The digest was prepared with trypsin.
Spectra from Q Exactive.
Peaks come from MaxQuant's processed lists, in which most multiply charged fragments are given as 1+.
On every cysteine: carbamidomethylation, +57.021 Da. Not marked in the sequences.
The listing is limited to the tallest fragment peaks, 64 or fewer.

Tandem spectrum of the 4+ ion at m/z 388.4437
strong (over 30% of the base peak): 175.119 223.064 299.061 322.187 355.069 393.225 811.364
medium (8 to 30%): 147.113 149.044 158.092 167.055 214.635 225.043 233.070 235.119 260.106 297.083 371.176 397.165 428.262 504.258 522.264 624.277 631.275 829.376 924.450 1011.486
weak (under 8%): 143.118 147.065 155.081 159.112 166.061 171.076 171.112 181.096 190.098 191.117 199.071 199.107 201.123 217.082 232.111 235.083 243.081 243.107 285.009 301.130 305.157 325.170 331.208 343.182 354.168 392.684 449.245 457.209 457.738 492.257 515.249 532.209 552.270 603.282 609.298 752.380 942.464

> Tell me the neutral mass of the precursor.
1549.746 Da, where the mass equals 4 times (m/z − 1.00728).

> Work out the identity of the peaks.
175.119 -> y1 +R, 322.187 -> y2 +F, 393.225 -> y3 +A, 522.264 -> y4 +E, 609.298 -> y5 +S, 260.106 -> b2 +VC, 397.165 -> b3 +H, 631.275 -> b5 +PH, 829.376 -> b7 +PT, 942.464 -> b8 +L, 515.249 -> b9(2+) +S, 158.092 -> y1-NH3, 504.258 -> y4-H2O, 811.364 -> b7-H2O, 924.450 -> b8-H2O, 1011.486 -> b9-H2O, 232.111 -> a2, 603.282 -> a5, 171.112 -> internal PT-CO, 181.096 -> internal PT-H2O, 199.071 -> internal SE-H2O, 199.107 -> internal PT, 201.123 -> internal LS, 217.082 -> internal SE, 235.119 -> internal HP, 532.209 -> internal CHPH

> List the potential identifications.
VCHPHPTLSEAFR
Confidence in the match: 99%

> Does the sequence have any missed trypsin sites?
Missed cleavages: none.